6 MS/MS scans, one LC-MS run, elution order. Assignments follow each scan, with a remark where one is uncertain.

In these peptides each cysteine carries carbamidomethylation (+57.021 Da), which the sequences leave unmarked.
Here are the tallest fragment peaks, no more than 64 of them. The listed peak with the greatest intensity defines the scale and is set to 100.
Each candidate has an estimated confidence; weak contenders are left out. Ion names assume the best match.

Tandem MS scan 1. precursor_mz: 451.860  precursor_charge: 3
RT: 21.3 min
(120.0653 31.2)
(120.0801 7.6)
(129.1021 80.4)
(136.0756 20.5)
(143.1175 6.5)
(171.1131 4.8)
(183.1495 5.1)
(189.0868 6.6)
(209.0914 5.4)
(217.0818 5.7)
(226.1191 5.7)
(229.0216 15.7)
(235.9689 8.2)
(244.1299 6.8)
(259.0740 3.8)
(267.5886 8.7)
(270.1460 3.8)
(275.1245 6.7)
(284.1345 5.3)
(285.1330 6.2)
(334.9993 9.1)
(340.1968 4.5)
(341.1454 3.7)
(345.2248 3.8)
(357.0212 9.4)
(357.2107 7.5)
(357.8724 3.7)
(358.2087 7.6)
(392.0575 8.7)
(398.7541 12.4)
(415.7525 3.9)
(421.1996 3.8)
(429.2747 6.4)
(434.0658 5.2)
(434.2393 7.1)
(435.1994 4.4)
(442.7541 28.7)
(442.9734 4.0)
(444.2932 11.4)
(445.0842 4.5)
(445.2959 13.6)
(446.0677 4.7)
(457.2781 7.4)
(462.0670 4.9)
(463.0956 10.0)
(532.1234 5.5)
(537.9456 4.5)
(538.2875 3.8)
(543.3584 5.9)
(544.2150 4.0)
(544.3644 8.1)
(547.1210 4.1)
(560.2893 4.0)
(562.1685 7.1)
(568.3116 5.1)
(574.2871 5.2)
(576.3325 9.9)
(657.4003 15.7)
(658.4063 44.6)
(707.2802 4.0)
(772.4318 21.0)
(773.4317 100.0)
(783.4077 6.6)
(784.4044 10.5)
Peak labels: -
Shortlist: unknown

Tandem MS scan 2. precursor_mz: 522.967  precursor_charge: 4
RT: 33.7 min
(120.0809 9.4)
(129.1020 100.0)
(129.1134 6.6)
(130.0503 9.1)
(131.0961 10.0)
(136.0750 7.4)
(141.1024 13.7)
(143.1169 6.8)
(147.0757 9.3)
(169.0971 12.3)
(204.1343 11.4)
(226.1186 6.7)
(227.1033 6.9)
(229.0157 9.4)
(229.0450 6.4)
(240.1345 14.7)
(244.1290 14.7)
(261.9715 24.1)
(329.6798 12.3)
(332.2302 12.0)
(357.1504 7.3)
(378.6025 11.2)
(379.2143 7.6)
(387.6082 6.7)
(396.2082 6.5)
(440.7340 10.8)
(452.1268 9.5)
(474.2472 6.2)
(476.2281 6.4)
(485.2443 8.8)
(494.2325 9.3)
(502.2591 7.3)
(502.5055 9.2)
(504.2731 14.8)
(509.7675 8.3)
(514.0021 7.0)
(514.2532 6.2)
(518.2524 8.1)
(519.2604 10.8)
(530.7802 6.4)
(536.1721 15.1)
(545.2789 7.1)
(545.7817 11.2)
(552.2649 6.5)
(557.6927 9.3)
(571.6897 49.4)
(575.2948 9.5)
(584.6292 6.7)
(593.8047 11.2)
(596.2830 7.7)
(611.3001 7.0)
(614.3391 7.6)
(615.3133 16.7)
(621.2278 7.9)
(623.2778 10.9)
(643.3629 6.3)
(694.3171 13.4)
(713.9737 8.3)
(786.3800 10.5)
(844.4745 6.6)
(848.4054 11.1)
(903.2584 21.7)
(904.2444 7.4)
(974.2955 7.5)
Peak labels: -
Shortlist: unknown

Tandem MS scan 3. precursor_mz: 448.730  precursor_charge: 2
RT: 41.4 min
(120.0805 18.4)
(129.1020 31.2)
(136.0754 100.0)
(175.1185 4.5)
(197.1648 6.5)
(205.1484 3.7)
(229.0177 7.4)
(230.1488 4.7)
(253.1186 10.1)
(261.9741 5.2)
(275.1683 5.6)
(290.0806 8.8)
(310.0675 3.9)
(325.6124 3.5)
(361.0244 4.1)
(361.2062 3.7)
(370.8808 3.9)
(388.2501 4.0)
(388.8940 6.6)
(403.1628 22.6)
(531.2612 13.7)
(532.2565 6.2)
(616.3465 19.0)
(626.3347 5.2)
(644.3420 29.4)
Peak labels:
m/z 120.08: imm(F)
m/z 253.12: y2
m/z 403.16: internal CLE
m/z 531.26: b4
m/z 616.35: a5
m/z 626.33: b5-H2O
m/z 644.34: b5
Shortlist:
1. KCLELFS (long shot, 30%)
2. KLCELYA (long shot, 25%)
3. KICELYA (long shot, 10%)

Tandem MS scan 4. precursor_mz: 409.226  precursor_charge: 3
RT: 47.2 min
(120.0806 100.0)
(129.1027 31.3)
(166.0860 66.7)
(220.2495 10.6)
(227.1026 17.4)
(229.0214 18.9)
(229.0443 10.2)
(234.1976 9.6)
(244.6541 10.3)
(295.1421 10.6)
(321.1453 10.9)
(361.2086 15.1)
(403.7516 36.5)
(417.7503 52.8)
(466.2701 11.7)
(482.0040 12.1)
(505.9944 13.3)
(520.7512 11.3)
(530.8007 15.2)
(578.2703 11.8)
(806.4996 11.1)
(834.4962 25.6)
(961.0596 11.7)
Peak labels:
m/z 120.08: imm(F)
m/z 166.09: y1
m/z 227.10: internal PE
m/z 361.21: b6++
m/z 417.75: b7++
m/z 530.80: b9++
m/z 806.50: a7
m/z 834.50: b7
Shortlist:
1. KEHRIGIPEF (very likely, 90%)
Chemical formula: C56H88N16O15
Monoisotopic mass: 1224.6615 Da
Backbone bonds with an ion: 3 of 9
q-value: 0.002

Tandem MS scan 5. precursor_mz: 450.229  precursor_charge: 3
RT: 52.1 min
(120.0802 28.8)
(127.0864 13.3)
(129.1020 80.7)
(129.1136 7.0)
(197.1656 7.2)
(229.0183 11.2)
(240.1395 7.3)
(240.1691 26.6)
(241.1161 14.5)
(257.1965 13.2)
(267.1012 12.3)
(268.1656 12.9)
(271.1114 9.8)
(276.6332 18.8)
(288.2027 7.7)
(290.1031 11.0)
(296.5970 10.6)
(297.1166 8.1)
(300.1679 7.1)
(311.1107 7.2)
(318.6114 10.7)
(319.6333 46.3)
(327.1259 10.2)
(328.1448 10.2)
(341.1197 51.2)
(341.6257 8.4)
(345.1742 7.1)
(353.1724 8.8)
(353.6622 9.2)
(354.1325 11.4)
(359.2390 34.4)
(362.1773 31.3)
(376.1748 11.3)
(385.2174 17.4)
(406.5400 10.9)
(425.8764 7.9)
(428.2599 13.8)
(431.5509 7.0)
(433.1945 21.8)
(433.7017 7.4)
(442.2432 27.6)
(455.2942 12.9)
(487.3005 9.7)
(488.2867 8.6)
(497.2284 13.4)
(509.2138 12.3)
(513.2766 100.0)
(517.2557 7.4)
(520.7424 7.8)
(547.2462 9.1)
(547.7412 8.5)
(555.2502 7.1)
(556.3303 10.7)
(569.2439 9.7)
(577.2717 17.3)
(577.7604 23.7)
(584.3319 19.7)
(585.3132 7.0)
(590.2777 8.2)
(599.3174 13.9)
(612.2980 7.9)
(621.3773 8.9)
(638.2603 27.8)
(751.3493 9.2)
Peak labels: -
Shortlist: unknown

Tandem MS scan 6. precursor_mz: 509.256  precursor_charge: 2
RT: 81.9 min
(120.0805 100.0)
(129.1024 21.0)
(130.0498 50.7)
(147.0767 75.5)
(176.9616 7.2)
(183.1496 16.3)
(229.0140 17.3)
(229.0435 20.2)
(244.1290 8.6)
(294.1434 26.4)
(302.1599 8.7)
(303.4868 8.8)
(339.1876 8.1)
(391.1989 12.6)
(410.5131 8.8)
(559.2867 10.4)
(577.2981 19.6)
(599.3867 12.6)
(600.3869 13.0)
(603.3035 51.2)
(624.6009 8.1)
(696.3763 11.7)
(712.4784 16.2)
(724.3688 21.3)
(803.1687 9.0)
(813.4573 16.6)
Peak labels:
m/z 120.08: imm(F)
m/z 130.05: y1-NH3
m/z 147.08: y1
m/z 244.13: b2
m/z 294.14: y2
m/z 391.20: b3
m/z 559.29: b5-H2O
m/z 577.30: b5
m/z 696.38: a6
m/z 724.37: b6
Shortlist:
1. KDFSVFFQ (very likely, 95%)
Chemical formula: C50H68N10O13
Monoisotopic mass: 1016.4967 Da
Backbone bonds with an ion: 5 of 7
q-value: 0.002

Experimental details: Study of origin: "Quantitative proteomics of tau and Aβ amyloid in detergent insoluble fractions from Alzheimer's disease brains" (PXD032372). The sample derives from Homo sapiens. 1% sarkosyl extraction of frontal cortex, 100,000g pellet, trypsin or Lys-N digestion, stable isotope labelled standards, label-free LC-MS/MS on Orbitrap. Sample conditions: material: frontal cortex; clinical group: Alzheimer's disease. Proteolytic enzyme: Lys-N. Mass spectrometer: Orbitrap Eclipse. Fragmentation method: HCD.